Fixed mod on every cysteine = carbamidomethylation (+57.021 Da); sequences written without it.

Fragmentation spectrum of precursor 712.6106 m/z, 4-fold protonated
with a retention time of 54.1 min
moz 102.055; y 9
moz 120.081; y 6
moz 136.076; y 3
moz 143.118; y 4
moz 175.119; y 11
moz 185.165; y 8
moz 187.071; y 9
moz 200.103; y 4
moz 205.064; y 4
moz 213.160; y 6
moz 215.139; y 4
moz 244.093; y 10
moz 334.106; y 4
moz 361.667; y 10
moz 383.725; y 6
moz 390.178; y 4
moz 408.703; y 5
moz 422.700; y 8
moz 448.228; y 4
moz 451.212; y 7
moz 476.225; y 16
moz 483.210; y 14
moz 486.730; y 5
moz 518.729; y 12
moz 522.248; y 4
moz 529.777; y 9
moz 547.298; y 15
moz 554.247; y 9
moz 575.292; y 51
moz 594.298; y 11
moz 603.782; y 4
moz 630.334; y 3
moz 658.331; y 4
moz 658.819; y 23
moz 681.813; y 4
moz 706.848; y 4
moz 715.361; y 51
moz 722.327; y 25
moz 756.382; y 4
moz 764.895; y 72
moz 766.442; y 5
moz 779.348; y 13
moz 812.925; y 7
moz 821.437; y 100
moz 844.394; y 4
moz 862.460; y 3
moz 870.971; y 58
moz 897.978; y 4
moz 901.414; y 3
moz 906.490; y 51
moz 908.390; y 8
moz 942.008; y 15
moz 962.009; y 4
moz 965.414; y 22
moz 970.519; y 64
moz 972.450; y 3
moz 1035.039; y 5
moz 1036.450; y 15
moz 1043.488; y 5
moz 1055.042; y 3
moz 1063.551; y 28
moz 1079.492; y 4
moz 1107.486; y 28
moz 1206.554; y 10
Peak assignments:
  175.119 y1 +R
  766.442 y6
  383.725 y6^2+
  529.777 y8^2+ +YE
  594.298 y9^2+ +E
  658.819 y10^2+ +E
  715.361 y11^2+ +L
  764.895 y12^2+ +V
  821.437 y13^2+ +L
  870.971 y14^2+ +V
  906.490 y15^2+ +A
  942.008 y16^2+ +A
  970.519 y17^2+ +G
  1035.039 y18^2+ +E
  1063.551 y19^2+ +G
  476.225 b4
  575.292 b5 +V
  722.327 b6 +M[Oxidation]
  361.667 b6^2+
  779.348 b7 +G
  390.178 b7^2+
  908.390 b8 +E
  965.414 b9 +G
  483.210 b9^2+
  1036.450 b10 +A
  518.729 b10^2+
  1107.486 b11 +A
  554.247 b11^2+
  1206.554 b12 +V
  603.782 b12^2+
  706.848 y11-17^2+
  756.382 y12-17^2+
  812.925 y13-17^2+
  862.460 y14-17^2+
  897.978 y15-17^2+
  962.009 y17-17^2+
  1055.042 y19-17^2+
  658.331 b6-64
  844.394 b8-64
  901.414 b9-64
  972.450 b10-64
  1043.488 b11-64
  448.228 a4
  547.298 a5
  1079.492 a11
  185.165 internal VL-28
  187.071 internal GE
  200.103 internal GAA
  205.064 internal M[Oxidation]G
  213.160 internal VL
  244.093 internal GEG
  334.106 internal M[Oxidation]GE
  102.055 imm. E
  120.081 imm. F
  136.076 imm. Y
Top hit: RDGFVM[Oxidation]GEGAAVLVLEEYEHAVQRR
Certainty: high
PTMs: oxidation on M6
Formula: C123H195N37O39S
Monoisotopic mass: 2846.4134 Da
Matched intensity: 95%
Species: Homo sapiens
Order not shown by the fragments: R1-F4, Y18-E19, H20-R24

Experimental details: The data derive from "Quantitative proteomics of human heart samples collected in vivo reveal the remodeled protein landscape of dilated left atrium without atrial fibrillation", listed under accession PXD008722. The sample was prepared from Homo sapiens. Tissue homogenized, TCA precipitated, reduced/alkylated, Lys-C/trypsin in-solution digest, C18 SepPak desalting, high-pH reversed-phase prefractionation into 12 fractions; nano-LC C18 1 h gradient, Q Exactive HF, positive ESI, data-dependent Top12 HCD. Sample details: material: right atrium biopsy; clinical group: mitral valve regurgitation; fraction: 10. The digest was prepared with trypsin. Tandem mass spectra were obtained by HCD.